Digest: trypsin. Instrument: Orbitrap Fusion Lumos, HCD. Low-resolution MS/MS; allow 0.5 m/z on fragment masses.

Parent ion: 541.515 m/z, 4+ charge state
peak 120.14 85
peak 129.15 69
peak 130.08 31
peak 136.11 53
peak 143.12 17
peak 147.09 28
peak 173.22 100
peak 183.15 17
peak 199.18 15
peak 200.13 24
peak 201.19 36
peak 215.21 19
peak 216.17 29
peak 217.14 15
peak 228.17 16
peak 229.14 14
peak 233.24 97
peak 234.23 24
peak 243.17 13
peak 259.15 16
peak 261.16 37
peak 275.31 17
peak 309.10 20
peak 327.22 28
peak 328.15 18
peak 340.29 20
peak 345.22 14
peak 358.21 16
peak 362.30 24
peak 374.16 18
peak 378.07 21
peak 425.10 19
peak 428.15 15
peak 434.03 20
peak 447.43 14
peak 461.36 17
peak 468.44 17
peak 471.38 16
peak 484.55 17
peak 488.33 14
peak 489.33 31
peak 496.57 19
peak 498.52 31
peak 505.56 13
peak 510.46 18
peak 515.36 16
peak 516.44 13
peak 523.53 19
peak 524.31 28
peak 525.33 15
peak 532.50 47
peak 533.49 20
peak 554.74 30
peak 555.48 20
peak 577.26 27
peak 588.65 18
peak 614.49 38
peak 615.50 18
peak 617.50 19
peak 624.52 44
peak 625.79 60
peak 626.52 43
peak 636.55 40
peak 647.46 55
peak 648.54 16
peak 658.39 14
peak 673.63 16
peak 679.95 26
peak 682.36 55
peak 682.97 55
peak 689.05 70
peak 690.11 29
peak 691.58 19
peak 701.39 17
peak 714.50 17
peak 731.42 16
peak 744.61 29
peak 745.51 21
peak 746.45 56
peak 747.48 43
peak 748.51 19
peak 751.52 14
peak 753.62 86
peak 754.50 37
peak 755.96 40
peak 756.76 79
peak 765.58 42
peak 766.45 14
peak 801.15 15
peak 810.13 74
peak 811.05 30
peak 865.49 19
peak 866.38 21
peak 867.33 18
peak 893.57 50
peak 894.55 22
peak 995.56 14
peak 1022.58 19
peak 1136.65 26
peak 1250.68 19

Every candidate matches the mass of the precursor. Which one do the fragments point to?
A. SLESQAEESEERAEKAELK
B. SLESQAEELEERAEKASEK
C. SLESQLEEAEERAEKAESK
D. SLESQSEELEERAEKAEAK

C (SLESQLEEAEERAEKAESK).

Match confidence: 0.99
Peak identities: {"y1": 147.09, "y4": 434.03, "y9++": 524.31, "y10++": 588.65, "y11++": 624.52, "y12++": 689.05, "y13++": 753.62, "y14++": 810.13, "b2": 201.19, "b6": 658.39, "b12++": 701.39, "y1-H2O": 129.15, "y2-H2O": 216.17, "y3-H2O": 345.22, "b2-H2O": 183.15, "b11-H2O++": 614.49, "a2": 173.22}